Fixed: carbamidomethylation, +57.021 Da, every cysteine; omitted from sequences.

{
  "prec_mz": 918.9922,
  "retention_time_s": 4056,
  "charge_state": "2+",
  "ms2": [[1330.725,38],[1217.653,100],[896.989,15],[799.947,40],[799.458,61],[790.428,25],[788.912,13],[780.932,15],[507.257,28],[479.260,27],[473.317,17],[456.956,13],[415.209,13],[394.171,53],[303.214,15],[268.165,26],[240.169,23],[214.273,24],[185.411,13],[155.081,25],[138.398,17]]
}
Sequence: (pyro)-QQPGLLGTTENELGLRK, probability 0.90
Modifications: cyclisation to pyroglutamate on the N-terminus | Elemental formula: C79H133N23O27 | Monoisotopic mass: 1835.9741 Da | Share of listed intensity explained: 69% | Backbone bonds with an ion: 6 of 16 | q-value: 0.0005 | Protein: Formate dehydrogenase (ASPBRDRAFT_132104, A0A1L9UBY3) | Protein positions: 71-87
Peaks accounted for: 303.214: y2 +RK; 473.317: y4 +GL; 1217.653: y11; 1330.725: y12 +L; 799.458: y15 2+ +PGL; 394.171: b4; 507.257: b5 +L; 790.428: y15-H2O 2+; 479.260: a5; 155.081: internal-PG; 268.165: internal-PGL

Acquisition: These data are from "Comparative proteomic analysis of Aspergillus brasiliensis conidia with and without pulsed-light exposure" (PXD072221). The biological material was derived from Aspergillus brasiliensis CBS 101740. Sample conditions: strain: CBS 101740; material: conidia; treatment: pulsed light; dose: 1.24 J/cm2. The sample was digested using trypsin. MS used: Q Exactive HF.